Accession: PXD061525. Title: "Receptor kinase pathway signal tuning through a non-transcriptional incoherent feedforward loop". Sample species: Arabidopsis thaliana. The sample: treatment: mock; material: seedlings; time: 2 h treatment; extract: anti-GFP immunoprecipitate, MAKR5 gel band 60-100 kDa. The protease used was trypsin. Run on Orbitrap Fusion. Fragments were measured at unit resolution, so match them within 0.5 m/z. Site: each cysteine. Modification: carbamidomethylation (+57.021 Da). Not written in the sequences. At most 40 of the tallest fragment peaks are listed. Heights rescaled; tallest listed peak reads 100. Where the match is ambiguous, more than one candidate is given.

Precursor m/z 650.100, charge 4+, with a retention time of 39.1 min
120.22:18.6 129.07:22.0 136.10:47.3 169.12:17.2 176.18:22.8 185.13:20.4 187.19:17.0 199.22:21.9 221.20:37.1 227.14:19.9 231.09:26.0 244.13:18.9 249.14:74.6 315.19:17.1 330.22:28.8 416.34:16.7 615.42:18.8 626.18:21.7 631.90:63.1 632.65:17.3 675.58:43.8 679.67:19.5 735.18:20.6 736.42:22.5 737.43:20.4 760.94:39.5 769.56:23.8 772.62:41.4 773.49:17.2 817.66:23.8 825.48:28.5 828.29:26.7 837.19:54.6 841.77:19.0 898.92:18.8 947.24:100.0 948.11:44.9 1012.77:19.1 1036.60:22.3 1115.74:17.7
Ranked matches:
1) FTVLLMPNGSDRITSHTLQELPK [0.90]
Modifications: none
Calculated monoisotopic mass: 2596.3683 Da
Bonds covered: 8 of 22
Precursor neutral mass: 2596.371 Da
Labelled peaks: 120.22: Imm-F, 129.07: y1-H2O, 221.20: a2, 227.14: y2-NH3, 231.09: b2-H2O or b4²⁺, 244.13: y2, 249.14: b2, 330.22: b3-H2O, 631.90: y17³⁺, 675.58: y18³⁺, 769.56: y13²⁺, 828.29: y7, 841.77: y15²⁺, 898.92: y16²⁺, 947.24: y17²⁺, 1012.77: y18²⁺